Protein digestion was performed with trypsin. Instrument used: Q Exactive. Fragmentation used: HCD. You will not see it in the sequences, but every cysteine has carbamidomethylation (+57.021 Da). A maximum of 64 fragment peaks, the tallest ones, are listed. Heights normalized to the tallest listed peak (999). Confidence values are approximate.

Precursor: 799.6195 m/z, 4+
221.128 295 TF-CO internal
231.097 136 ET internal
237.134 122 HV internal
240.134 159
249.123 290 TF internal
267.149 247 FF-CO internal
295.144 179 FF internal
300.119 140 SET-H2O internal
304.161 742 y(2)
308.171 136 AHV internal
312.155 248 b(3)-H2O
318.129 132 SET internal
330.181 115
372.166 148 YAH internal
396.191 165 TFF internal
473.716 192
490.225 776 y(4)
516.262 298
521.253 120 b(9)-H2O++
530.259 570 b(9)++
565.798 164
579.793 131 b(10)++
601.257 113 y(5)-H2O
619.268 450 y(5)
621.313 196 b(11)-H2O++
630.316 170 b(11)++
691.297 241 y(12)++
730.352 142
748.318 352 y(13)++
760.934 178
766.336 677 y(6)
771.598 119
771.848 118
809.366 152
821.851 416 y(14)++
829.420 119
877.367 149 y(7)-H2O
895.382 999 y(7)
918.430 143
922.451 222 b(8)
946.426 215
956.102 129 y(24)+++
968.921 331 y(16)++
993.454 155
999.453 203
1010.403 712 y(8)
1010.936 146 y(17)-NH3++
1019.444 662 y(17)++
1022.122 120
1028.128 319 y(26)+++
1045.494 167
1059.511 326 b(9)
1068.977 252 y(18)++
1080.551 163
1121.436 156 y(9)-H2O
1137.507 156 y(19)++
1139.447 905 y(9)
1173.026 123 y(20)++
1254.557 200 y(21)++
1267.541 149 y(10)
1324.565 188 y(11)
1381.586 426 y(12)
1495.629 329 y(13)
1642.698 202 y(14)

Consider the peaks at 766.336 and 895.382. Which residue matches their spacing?
The spacing of 129.046 matches glutamate (E), whose residue mass is 129.043.

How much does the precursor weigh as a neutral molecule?
In daltons, 3194.449, from (m/z − 1.00728) × 4.

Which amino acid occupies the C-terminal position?
Arginine, i.e. R.

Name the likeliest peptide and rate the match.
ISETEKYAHVTFFFNGGKEDEFEGEER (99%)

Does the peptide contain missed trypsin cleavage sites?
2, after K6 and K18.